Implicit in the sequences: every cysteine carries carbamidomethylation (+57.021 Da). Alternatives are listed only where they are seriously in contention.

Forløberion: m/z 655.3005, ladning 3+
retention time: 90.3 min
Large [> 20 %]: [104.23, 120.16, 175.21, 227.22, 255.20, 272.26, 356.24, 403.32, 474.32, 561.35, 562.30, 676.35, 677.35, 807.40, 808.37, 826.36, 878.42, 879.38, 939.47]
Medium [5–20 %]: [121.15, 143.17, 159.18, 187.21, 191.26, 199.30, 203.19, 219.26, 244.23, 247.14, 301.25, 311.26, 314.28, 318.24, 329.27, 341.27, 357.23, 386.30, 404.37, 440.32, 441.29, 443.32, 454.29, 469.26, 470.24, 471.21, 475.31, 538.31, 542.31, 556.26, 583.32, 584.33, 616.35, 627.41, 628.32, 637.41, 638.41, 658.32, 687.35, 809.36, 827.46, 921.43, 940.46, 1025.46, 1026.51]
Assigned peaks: y1 +R (175.21) | y2 +P (272.26) | y3 +M (403.32) | y4 +A (474.32) | y5 +S (561.35) | y6 +D (676.35) | y7 +M (807.40) | y8 +A (878.42) | y9 +F (1025.46) | b2 +AD (187.21) | b3 +G (244.23) | b5 +IN (471.21) | b8 +PEE (826.36) | b9 +L (939.47) | y2-NH3 (255.20) | y3-NH3 (386.30) | y6-H2O (658.32) | b5-NH3 (454.29) | b9-H2O (921.43) | a2 (159.18) | a4 (329.27) | a5 (443.32) | imm(M) (104.23) | imm(F) (120.16) | y3 iso1 (404.37) | y4 iso1 (475.31) | y5 iso1 (562.30) | y6 iso1 (677.35) | y7 iso1 (808.37) | y8 iso1 (879.38) | b9 iso1 (940.46) | y9 iso1 (1026.51)
ID: ADGINPEELFAMDSAMPR [near certain]
Chemical formula: C83H130N22O29S2; Precursor error: -1.0 ppm; Share of listed intensity explained: 71%; Backbone bonds with an ion: 13 of 17; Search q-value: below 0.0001; Measured neutral mass: 1962.880 Da; Order not fixed by the main ion series: A1-D2, I4-N5, P6-E8

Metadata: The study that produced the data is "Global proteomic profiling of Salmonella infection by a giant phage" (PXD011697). Organism: Salmonella phage SPN3US. The sample: material: cells; medium: M9CA medium with glucose. Proteolysis was carried out with trypsin. Instrument used: Orbitrap Fusion Lumos. Fragment m/z values are accurate only to about 0.5.